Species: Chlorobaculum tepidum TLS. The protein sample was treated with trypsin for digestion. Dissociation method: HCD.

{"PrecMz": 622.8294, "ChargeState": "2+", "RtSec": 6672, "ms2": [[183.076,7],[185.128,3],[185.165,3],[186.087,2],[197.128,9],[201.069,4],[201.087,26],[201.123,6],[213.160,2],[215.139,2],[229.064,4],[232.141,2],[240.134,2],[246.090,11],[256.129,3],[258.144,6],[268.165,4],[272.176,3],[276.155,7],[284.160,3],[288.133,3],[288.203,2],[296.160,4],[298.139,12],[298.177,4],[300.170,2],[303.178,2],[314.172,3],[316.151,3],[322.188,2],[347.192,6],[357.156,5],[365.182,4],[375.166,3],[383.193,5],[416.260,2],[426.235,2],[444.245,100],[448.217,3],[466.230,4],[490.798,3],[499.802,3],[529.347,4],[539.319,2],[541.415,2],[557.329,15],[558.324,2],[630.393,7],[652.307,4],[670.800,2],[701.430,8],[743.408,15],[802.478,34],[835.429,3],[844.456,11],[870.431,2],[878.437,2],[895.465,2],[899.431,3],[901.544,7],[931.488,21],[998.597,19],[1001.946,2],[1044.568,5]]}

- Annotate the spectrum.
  {"y4": 444.245, "b2": 201.087, "y8": 931.488, "y5": 557.329, "y6": 743.408, "int(PAE)": 298.139, "y7": 844.456, "b2-H2O": 183.076, "y2": 276.155, "y2-H2O": 258.144, "y3": 347.192, "int(LS)": 201.123, "int(STW-H2O)": 357.156, "y9": 1044.568, "b4-H2O": 383.193, "b3-H2O": 296.160, "int(TW)": 288.133, "int(STW)": 375.166, "b3": 314.172, "int(AL)": 185.128, "int(WI-CO)": 272.176, "y4-H2O": 426.235, "y5-H2O": 539.319, "int(WI)": 300.170}

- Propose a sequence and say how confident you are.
  EALSTWIPAEK (prob. 99%)
Likely also present: MNPVTATILQR (2+), giving b2 246.090, y2 303.178, y3 416.260, y4 529.347, y5 630.393, y6 701.430, y7 802.478, y8 901.544, y9 998.597